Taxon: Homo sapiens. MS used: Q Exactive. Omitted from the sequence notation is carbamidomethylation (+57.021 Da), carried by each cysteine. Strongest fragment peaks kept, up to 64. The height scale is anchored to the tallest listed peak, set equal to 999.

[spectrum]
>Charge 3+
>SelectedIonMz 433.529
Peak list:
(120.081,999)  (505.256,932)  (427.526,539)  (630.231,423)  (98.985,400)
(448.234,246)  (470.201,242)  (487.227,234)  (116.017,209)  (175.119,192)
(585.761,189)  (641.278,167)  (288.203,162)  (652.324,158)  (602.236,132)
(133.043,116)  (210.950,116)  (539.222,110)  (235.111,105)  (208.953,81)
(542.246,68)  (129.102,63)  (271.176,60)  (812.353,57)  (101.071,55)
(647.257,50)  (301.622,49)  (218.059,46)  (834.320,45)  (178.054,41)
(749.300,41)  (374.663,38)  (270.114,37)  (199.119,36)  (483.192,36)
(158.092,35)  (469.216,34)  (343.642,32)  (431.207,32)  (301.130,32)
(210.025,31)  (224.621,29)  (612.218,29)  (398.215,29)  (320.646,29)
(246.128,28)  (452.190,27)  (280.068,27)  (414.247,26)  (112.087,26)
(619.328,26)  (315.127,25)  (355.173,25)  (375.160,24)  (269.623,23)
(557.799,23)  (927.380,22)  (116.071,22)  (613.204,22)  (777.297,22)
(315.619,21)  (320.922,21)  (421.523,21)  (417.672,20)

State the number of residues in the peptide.
It has 10 residues.

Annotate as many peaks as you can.
120.08	imm F
505.26	y4
427.53	p-18(3+)
630.23	b5-17
448.23	y3
470.20	b4-17
487.23	b4
175.12	y1
585.76	y9(2+)
288.20	y2
652.32	y5
133.04	imm C(cam)
235.11	b4-18(2+)
542.25	y8(2+)
271.18	y2-17
812.35	y6
101.07	a1
647.26	b5
218.06	internal GC
834.32	b7-17
158.09	y1-17
469.22	b4-18
431.21	y3-17
224.62	y3(2+)
112.09	imm R-17
315.13	b5-18(2+)
355.17	b3-17
927.38	y7
777.30	b6-17
315.62	b5-17(2+)

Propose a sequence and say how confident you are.
1. QSRDCFGCLR	0.99

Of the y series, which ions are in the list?
y1, y2, y3, y4, y5, y6, y7, y8 and y9.

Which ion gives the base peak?
Ion: imm F. m/z: 120.081. Corresponds to the immonium ion of phenylalanine.